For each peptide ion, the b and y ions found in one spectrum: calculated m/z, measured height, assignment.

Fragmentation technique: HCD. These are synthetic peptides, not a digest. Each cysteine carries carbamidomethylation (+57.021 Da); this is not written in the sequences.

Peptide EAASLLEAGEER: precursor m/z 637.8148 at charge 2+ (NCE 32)
175.12   15 = y1
201.09   29 = b2
272.12   11 = b3
304.16   16 = y2
359.16   8 = b4
402.20   3 = y7++
433.20   4 = y3
472.24   6 = b5
490.23   33 = y4
561.26   58 = y5
585.32   2 = b6
690.31   86 = y6
803.39   100 = y7
916.47   29 = y8
1003.51   37 = y9
1074.54   22 = y10

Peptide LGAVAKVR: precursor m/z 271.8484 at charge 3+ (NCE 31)
171.11   9 = b2
175.12   45 = y1
201.64   1 = y3++
237.16   8 = y4++
242.15   2 = b3
274.19   17 = y2
286.70   10 = y5++
322.22   4 = y6++
350.73   4 = y7++
402.28   33 = y3
473.32   100 = y4
572.39   31 = y5

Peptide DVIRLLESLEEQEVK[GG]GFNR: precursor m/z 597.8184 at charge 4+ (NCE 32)
175.12   9 = y1
215.10   27 = b2
242.65   4 = b4++
289.16   11 = y2
299.19   6 = b5++
368.20   16 = y5++
417.73   9 = y6++
420.25   4 = b7++
436.23   8 = y3
463.77   4 = b8++
484.29   22 = b4
493.25   100 = y4
546.28   8 = y8++
597.37   42 = b5
610.80   5 = y9++
675.33   19 = y10++
687.70   11 = y16+++
710.46   28 = b6
725.39   15 = y17+++
731.87   9 = y11++
735.39   64 = y5
775.38   13 = y12++
834.46   37 = y6
839.50   38 = b7
839.91   7 = y13++
926.53   38 = b8
963.50   36 = y7
1039.61   7 = b9
1091.56   16 = y8
1168.66   5 = b10
1220.60   10 = y9
1349.64   4 = y10